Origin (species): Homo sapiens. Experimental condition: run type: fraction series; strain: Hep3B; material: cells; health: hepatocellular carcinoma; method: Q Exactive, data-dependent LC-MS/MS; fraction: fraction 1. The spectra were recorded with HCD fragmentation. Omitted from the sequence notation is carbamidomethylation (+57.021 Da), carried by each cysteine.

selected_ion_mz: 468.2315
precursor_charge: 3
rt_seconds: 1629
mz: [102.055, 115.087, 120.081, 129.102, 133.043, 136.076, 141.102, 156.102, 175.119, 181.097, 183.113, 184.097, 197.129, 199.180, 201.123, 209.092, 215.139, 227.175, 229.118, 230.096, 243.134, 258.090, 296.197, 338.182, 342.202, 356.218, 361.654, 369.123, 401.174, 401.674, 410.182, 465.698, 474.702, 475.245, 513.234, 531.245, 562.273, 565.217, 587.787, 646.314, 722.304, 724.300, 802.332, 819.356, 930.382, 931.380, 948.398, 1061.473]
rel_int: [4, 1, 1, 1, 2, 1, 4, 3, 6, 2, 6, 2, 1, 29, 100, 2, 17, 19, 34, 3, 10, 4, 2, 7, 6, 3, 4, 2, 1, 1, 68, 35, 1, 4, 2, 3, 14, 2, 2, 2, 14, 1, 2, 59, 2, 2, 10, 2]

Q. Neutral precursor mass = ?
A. First m/z − 1.00728, then × 3: 1401.673 Da.

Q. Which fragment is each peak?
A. 201.123 a2 | 410.182 y6++ | 819.356 y6 | 465.698 y7-H2O++ | 229.118 b2 | 199.180 int. LL-CO | 227.175 int. LL | 215.139 int. LE-CO | 562.273 y4 | 722.304 y5 | 243.134 int. LE | 948.398 y7 | 338.182 y2 | 342.202 b3 | 175.119 y1 | 475.245 y3 | 361.654 y5++ | 258.090 int. PC | 102.055 Imm-E | 230.096 int. PC-CO | 356.218 int. LLE | 531.245 y8++ | 1061.473 y8 | 802.332 y6-NH3 | 931.380 y7-NH3 | 587.787 y9++ | 930.382 y7-H2O | 133.043 Imm-C(cam) | 474.702 y7++ | 401.674 y6-H2O++ M+1 | 401.174 y6-H2O++ | 136.076 Imm-Y

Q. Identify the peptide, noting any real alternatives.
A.
#1 DLLLEPCSHYR	99%

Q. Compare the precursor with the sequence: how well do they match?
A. m/z calculated: 468.2310. Resulting error: +1.1 ppm.

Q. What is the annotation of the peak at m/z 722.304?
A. The peak at m/z 722.304 is assigned to y5, which represents the last 5 residues (CSHYR), charge 1+.